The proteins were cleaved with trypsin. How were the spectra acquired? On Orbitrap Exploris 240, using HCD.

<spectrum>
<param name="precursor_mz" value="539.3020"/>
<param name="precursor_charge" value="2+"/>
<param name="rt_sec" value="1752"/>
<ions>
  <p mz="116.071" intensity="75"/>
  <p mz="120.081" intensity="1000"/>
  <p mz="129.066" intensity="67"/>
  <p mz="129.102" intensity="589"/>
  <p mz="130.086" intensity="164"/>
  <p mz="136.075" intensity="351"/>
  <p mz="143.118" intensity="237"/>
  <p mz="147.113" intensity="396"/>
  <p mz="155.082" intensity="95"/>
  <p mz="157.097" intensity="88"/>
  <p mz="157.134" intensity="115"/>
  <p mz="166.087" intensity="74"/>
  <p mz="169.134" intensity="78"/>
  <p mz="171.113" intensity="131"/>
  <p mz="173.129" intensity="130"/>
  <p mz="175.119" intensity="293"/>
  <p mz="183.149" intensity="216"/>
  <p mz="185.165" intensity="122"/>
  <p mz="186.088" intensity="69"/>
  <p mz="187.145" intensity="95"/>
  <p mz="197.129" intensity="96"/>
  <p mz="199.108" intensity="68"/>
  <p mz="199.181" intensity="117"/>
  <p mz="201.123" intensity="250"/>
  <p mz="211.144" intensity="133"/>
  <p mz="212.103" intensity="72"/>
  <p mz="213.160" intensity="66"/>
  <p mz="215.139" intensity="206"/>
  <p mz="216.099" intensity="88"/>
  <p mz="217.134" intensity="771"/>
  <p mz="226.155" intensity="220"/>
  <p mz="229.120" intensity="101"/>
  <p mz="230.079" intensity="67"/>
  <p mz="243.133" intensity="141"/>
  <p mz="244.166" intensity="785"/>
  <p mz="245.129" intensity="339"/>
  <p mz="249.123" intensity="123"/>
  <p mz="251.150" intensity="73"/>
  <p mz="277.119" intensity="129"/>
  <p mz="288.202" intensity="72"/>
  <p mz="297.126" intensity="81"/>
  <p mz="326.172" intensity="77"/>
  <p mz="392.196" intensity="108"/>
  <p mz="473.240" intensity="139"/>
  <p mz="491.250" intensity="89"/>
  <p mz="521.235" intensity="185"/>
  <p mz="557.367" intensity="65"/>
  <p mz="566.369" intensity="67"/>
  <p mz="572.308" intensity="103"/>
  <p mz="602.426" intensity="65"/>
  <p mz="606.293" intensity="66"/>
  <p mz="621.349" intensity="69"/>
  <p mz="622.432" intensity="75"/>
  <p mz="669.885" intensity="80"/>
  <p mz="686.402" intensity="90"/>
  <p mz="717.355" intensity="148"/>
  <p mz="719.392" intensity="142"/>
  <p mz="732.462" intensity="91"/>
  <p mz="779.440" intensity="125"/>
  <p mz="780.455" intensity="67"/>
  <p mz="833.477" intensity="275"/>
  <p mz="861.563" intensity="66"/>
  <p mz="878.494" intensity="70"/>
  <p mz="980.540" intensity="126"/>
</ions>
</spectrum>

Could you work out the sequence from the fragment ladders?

The precursor at m/z 539.3020 with charge 2+ has a neutral mass of 1076.589 Da.

We read the y series from the C-terminus, starting from water plus a proton (19.018):
y1 147.113: +128.095 = K
y2 244.166: +97.053 = P
y 557.367: +313.201 = a gap, left open
y 686.402: +129.035 = E
y 833.477: +147.075 = F
y 980.540: +147.063 = F
MH+ minus the last y ion: 97.06 = P

Series: b; read from: N-terminus; start: a proton (1.007):
b2 245.129: +244.122 = possibly F + P, or L/I + M
b3 392.196: +147.067 = F
b4 521.235: +129.039 = E

These steps get as far as PFFE(313.201 Da)PK, leaving the gaps open.

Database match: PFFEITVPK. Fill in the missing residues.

- ITV: calculated 313.200, observed 313.201
Whole peptide: calculated 1076.591 Da, measured 1076.589.

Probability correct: 0.99
Labelled peaks:
147.113 y1
244.166 y2
557.367 y5
686.402 y6
833.477 y7
980.540 y8
245.129 b2
392.196 b3
521.235 b4
129.102 y1-18
130.086 y1-17
226.155 y2-18
717.355 b6-18
217.134 a2
169.134 internal VP-28
173.129 internal TV-28
187.145 internal IT-28
197.129 internal VP
201.123 internal TV
215.139 internal IT
243.133 internal EI
249.123 internal FE-28
277.119 internal FE
491.250 internal FEIT
120.081 immonium F